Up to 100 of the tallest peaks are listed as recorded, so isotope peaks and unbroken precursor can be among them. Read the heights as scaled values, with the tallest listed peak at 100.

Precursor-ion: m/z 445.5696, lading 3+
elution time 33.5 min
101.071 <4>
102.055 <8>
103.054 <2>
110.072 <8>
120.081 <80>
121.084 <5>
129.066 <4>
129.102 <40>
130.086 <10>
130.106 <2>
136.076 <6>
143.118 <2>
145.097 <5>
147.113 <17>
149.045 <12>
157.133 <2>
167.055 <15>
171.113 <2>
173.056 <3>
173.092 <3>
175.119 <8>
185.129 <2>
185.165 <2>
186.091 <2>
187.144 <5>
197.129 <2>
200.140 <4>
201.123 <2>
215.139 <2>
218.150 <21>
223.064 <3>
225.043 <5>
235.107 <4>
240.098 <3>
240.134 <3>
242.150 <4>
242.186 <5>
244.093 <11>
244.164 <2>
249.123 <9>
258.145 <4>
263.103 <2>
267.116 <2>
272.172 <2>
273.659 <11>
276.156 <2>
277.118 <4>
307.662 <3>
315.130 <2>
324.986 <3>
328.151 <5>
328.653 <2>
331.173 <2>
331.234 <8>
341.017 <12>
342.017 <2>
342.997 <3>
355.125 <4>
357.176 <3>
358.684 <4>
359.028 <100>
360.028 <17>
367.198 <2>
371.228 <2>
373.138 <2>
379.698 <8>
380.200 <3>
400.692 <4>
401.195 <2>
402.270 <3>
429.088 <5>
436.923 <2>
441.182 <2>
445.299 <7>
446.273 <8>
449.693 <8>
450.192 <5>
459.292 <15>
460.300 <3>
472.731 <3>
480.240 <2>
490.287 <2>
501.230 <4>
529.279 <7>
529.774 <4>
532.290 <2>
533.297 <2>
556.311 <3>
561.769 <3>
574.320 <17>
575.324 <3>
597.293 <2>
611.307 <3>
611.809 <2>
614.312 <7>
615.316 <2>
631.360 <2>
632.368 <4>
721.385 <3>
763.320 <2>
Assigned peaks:
m/z 101.071: Imm-Q
m/z 102.055: Imm-E
m/z 120.081: Imm-F
m/z 121.084: Imm-F 13C
m/z 129.102: y1-H2O
m/z 130.086: y1-NH3
m/z 130.106: y1-H2O 13C
m/z 147.113: y1
m/z 200.140: y2-H2O
m/z 201.123: y2-NH3
m/z 218.150: y2
m/z 242.150: int GAI
m/z 242.186: b2
m/z 244.093: int DGA
m/z 307.662: b5^2
m/z 331.234: y3
m/z 355.125: int EQD-H2O
m/z 357.176: int DGAI
m/z 371.228: b3
m/z 373.138: int EQD
m/z 402.270: y4
m/z 459.292: y5
m/z 460.300: y5 13C
m/z 501.230: int KEQD
m/z 556.311: y6-H2O
m/z 574.320: y6
m/z 575.324: y6 13C
m/z 597.293: b5-NH3
m/z 611.307: y11^2
m/z 611.809: y11^2 13C
m/z 614.312: b5
m/z 615.316: b5 13C
m/z 721.385: y7
Possible sequences:
- LKEQDFDGAIAK | firm
Chemical formula: C59H95N15O20
Theoretical neutral mass: 1333.6878 Da
Share of listed intensity explained: 44%
Cleavages seen: 10 of 11
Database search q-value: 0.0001
Stretches of unproven order: Q4-D5

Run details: The analysed material came from Moorella thermoacetica ATCC 39073. For digestion, trypsin was used. The fragmentation method was HCD, and the measurements were made on Exactive Plus.